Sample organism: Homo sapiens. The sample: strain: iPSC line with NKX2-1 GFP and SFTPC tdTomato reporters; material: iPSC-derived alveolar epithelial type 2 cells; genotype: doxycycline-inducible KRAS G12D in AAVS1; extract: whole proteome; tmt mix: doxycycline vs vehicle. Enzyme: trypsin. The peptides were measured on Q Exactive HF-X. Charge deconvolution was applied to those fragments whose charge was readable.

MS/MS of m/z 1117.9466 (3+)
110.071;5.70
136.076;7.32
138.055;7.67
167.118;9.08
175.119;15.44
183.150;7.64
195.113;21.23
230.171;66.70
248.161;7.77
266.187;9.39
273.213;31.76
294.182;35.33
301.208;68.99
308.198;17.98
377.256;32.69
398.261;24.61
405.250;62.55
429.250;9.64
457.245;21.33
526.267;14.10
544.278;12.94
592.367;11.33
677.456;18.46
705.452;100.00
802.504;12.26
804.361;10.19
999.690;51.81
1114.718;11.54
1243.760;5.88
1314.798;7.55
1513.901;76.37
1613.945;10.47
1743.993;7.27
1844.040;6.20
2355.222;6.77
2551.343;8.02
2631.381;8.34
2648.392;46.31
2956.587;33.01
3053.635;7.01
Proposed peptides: {"[+229.1629]-APPPLPPVYSMETETPTAEDIQLLK[+229.1629]R": "90%"}
Modified residues: a TMT 6/10/11-plex tag on the N-terminus and a TMT 6/10/11-plex tag on K25
Monoisotopic mass: 3350.8202 Da
Mass error: -0.7 ppm
Share of listed intensity explained: 65%
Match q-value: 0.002
Protein: Serine/threonine-protein phosphatase 2A 56 kDa regulatory subunit delta isoform (PPP2R5D, Q14738)
Protein positions: 524-549
Species: Homo sapiens
What each peak is:
110.071;5.70 (unknown)
136.076;7.32 (Imm-Y)
138.055;7.67 (unknown)
167.118;9.08 (unknown)
175.119;15.44 (y1)
183.150;7.64 (unknown)
195.113;21.23 (unknown)
230.171;66.70 (tag ion)
248.161;7.77 (unknown)
266.187;9.39 (unknown)
273.213;31.76 (a1)
294.182;35.33 (int PPV)
301.208;68.99 (b1)
308.198;17.98 (int PPL)
377.256;32.69 (unknown)
398.261;24.61 (b2)
405.250;62.55 (int PPPL)
429.250;9.64 (unknown)
457.245;21.33 (int PPVY)
526.267;14.10 (unknown)
544.278;12.94 (int PPVYS)
592.367;11.33 (b4)
677.456;18.46 (a5)
705.452;100.00 (b5)
802.504;12.26 (b6)
804.361;10.19 (unknown)
999.690;51.81 (y6)
1114.718;11.54 (y7)
1243.760;5.88 (y8)
1314.798;7.55 (y9)
1513.901;76.37 (unknown)
1613.945;10.47 (y12)
1743.993;7.27 (unknown)
1844.040;6.20 (y14)
2355.222;6.77 (unknown)
2551.343;8.02 (unknown)
2631.381;8.34 (unknown)
2648.392;46.31 (unknown)
2956.587;33.01 (unknown)
3053.635;7.01 (unknown)